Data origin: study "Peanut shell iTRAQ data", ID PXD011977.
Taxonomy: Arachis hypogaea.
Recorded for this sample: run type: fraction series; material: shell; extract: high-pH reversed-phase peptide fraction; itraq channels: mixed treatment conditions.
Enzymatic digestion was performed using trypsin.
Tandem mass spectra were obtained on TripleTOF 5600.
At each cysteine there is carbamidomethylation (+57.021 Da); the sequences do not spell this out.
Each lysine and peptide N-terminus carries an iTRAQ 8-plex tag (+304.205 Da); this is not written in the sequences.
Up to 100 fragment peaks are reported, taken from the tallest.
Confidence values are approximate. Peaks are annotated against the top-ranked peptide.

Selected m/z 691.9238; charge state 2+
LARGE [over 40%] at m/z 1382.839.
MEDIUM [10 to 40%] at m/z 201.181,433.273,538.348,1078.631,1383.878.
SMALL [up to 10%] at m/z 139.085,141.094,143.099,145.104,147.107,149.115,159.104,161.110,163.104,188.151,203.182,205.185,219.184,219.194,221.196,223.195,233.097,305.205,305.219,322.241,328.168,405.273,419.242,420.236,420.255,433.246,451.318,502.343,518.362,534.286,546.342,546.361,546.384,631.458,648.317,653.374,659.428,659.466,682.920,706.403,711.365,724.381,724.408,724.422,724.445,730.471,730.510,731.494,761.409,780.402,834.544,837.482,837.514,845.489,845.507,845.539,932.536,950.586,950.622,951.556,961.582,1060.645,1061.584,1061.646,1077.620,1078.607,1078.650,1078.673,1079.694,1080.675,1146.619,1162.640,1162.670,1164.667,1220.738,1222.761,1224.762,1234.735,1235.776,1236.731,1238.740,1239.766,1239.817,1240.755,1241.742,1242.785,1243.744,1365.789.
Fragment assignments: {"p": 1382.839, "b1": 433.273, "y2": 538.348, "b5": 845.507, "b3": 659.428, "b2": 546.361, "y6": 950.586, "y1": 451.318, "y3": 653.374, "y5": 837.514, "a1": 405.273, "a2": 518.362, "y4-H2O": 706.403, "b4": 730.471, "p-H2O^2": 682.920, "y4": 724.408, "b6": 932.536}
Candidate sequences:
1) QLLADSK (prob. 99%)
Monoisotopic mass: 1381.8390 Da | Error: -4.3 ppm | Backbone bonds with an ion: 6 of 6 | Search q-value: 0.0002 | Residues the ladder does not order: none